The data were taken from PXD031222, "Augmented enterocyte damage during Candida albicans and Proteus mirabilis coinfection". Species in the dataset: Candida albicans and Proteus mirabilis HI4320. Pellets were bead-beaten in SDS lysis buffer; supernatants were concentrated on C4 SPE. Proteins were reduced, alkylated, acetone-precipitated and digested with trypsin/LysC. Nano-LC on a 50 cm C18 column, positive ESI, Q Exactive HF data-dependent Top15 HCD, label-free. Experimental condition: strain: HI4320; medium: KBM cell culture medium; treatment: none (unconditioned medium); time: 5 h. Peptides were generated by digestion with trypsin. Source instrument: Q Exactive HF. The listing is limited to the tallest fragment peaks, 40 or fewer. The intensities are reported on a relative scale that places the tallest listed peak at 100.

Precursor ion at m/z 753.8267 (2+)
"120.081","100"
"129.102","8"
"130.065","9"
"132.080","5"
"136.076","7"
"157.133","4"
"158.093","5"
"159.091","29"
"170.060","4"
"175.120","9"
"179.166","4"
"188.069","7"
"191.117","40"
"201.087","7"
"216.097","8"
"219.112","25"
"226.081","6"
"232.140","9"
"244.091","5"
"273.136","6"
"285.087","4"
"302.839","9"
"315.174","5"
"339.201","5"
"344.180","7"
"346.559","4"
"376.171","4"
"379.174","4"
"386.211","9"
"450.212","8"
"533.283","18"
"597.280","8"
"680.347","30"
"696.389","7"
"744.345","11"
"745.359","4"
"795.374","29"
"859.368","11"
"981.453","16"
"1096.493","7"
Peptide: FAENWDFFAM(+15.99)GR
Probability: 99%
Mods: oxidation on M10
Chemical formula: C70H91N17O19S
Calculated mass: 1505.6398 Da
Mass error: -0.6 ppm
Explained intensity: 79%
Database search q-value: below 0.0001
From protein: MltA-interacting protein (mipA, B4EXT9)
Location: 209-220
Organism: Proteus mirabilis
Peaks accounted for: 120.081 imm. F, 158.093 y1-NH3, 159.091 imm. W, 175.120 y1, 191.117 a2, 201.087 internal-AE, 216.097 internal-EN-CO, 219.112 b2, 226.081 internal-EN-H2O, 232.140 y2, 244.091 internal-EN, 315.174 y3-CH4SO, 379.174 y3, 386.211 y4-CH4SO, 450.212 y4, 533.283 y5-CH4SO, 597.280 y5, 680.347 y6-CH4SO, 744.345 y6, 795.374 y7-CH4SO, 859.368 y7, 981.453 y8-CH4SO